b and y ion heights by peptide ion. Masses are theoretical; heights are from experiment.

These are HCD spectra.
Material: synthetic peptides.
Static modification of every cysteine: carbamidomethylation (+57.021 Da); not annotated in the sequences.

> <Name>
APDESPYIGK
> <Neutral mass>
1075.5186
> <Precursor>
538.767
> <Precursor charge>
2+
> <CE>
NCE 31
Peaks
147.113, 0.409 y1
169.097, 0.323 b2
204.134, 0.475 y2
284.124, 0.194 b3
317.218, 0.127 y3
413.167, 0.174 b4
480.282, 0.047 y4
503.248, 1.000 y9^2
664.366, 0.142 y6
760.315, 0.035 b7
793.409, 0.128 y7
873.399, 0.029 b8
908.436, 0.473 y8
930.420, 0.031 b9
1005.489, 0.064 y9

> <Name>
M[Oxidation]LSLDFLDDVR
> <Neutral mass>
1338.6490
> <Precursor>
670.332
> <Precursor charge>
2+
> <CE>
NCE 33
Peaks
175.119, 0.374 y1
261.127, 0.628 b2
274.187, 1.000 y2
348.159, 0.130 b3
389.214, 0.215 y3
504.241, 0.099 y4
617.325, 0.238 y5
764.394, 0.464 y6
879.421, 0.487 y7
992.505, 0.396 y8
1079.537, 0.918 y9
1192.621, 0.110 y10

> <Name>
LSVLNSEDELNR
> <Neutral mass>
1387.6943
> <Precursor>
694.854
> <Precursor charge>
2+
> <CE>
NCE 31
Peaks
175.119, 0.718 y1
201.123, 0.470 b2
289.162, 0.135 y2
300.192, 0.402 b3
388.183, 0.036 y6^2
402.246, 0.047 y3
413.276, 0.009 b4
431.699, 0.026 y7^2
488.720, 0.003 y8^2
531.289, 0.298 y4
545.262, 0.005 y9^2
594.796, 0.040 y10^2
614.351, 0.004 b6
638.312, 0.048 y11^2
646.315, 0.334 y5
743.393, 0.016 b7
775.358, 0.274 y6
862.390, 0.414 y7
976.433, 1.000 y8
987.463, 0.011 b9
1089.517, 0.480 y9
1100.547, 0.034 b10
1188.585, 0.068 y10
1275.618, 0.036 y11

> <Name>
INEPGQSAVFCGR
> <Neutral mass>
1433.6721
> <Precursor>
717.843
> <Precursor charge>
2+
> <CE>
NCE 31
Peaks
175.119, 0.691 y1
228.134, 0.705 b2
232.140, 0.169 y2
357.177, 0.328 b3
392.171, 0.087 y3
511.251, 0.091 b5
539.240, 0.488 y4
539.759, 0.654 y10^2
604.280, 0.040 y11^2
638.308, 0.233 y5
639.310, 0.069 b6
709.345, 0.504 y6
726.342, 0.140 b7
796.377, 0.467 y7
797.379, 0.278 b8
924.436, 0.059 y8
981.457, 0.179 y9
1078.510, 1.000 y10
1207.552, 0.104 y11
1321.595, 0.055 y12

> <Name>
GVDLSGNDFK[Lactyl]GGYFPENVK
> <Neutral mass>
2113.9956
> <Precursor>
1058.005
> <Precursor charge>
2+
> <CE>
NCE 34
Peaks
147.113, 0.229 y1
157.097, 0.186 b2
246.181, 0.080 y2
272.124, 0.646 b3
360.224, 0.169 y3
385.208, 0.172 b4
472.240, 0.202 b5
529.262, 0.095 b6
586.320, 1.000 y5
733.388, 0.314 y6
953.473, 0.123 y8
1010.494, 0.516 y9
1210.610, 0.207 y10
1357.679, 0.118 y11
1730.802, 0.128 y15

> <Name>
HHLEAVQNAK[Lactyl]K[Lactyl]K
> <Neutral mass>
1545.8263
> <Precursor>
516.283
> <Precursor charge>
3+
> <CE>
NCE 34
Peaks
147.113, 0.074 y1
194.608, 0.016 b3^2
259.130, 0.125 b4^2
275.125, 0.356 b2
294.648, 0.243 b5^2
309.695, 0.037 y4^2
344.182, 0.034 b6^2
347.229, 0.477 y2
388.209, 0.107 b3
408.212, 0.021 b7^2
465.233, 0.028 b8^2
517.252, 0.216 b4
547.345, 0.331 y3
588.289, 1.000 b5
618.382, 0.279 y4
687.357, 0.368 b6
732.425, 0.482 y5
815.416, 0.081 b7
860.484, 0.156 y6
1000.496, 0.025 b9